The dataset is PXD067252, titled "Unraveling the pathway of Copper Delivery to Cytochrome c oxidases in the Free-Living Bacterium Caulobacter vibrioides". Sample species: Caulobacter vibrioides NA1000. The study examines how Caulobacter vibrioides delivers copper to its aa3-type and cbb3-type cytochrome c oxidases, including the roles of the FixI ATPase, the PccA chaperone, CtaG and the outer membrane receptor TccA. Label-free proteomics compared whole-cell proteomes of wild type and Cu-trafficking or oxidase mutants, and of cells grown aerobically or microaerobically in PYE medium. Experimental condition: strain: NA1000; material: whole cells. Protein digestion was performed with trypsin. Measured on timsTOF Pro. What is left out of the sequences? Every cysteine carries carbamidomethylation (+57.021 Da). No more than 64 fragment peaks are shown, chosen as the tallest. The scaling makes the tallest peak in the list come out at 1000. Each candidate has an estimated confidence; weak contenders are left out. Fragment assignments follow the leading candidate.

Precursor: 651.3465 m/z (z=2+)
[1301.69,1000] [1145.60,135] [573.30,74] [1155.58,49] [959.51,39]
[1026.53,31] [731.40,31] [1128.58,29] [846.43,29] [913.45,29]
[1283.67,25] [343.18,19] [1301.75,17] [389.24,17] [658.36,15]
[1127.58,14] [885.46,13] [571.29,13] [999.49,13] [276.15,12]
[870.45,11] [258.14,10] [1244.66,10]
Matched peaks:
y2: 276.15
y3: 389.24
y6: 731.40
y7: 846.43
y8: 959.51
y9: 1145.60
y9^2: 573.30
y10: 1244.66
b3: 343.18
b5: 571.29
b8: 913.45
b9: 1026.53
b10: 1155.58
y2-H2O: 258.14
y9-H2O: 1127.58
y9-NH3: 1128.58
a8: 885.46
p: 1301.69
Best match: GVWLDRGELEK
Probability: 0.99
Other contenders: none
Modifications: none
Chemical formula: C58H92N16O18
Theoretical neutral mass: 1300.6776 Da
Error: +0.7 ppm
Bond coverage: 8 of 10
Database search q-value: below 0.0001
Organism: Caulobacter vibrioides
Observed mass: 1300.678 Da
Order not shown by the fragments: R6-E8